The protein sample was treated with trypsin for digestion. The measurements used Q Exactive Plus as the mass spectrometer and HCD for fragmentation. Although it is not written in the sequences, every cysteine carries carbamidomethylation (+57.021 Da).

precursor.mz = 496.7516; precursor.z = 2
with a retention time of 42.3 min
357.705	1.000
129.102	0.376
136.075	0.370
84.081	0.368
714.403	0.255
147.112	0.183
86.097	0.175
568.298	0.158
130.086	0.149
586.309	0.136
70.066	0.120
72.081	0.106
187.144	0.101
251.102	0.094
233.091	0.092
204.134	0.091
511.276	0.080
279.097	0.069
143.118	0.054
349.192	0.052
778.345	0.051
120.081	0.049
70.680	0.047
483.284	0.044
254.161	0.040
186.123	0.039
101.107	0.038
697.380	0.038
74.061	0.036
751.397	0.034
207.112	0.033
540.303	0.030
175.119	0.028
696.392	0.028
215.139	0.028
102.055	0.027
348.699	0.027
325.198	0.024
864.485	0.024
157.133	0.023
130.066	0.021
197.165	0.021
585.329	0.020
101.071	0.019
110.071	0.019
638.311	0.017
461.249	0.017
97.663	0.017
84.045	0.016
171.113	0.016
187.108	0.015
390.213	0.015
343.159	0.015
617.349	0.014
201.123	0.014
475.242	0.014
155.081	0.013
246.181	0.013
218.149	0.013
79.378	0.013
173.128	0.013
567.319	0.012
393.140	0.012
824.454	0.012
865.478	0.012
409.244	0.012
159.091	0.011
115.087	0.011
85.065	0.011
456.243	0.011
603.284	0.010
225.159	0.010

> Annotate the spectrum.
- 147.112: y1 +K
- 204.134: y2 +G
- 390.213: y3 +W
- 461.249: y4 +A
- 617.349: y5 +R
- 714.403: y6 +P
- 357.705: y6^2
- 279.097: b2 +YD
- 603.284: b5 +PRA
- 129.102: y1-H2O
- 130.086: y1-NH3
- 186.123: y2-H2O
- 187.108: y2-NH3
- 697.380: y6-NH3
- 349.192: y6-NH3^2
- 251.102: a2
- 254.161: int(PR)
- 325.198: int(PRA)
- 511.276: int(PRAW)
- 568.298: int(PRAWG)
- 70.066: immonium P
- 84.081: immonium K-NH3
- 101.107: immonium K
- 136.075: immonium Y
- 159.091: immonium W

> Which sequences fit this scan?
YDPRAWGK (very high, 99%)

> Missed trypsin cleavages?
Missed sites: 1, after R4.

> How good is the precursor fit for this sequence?
The m/z should be 496.7511 in theory, so the error is +1.1 ppm.

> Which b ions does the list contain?
b2 and b5.

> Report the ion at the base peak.
The peak at m/z 357.705 is the ion y6^2, which here means the last 6 residues (PRAWGK), charge 2+.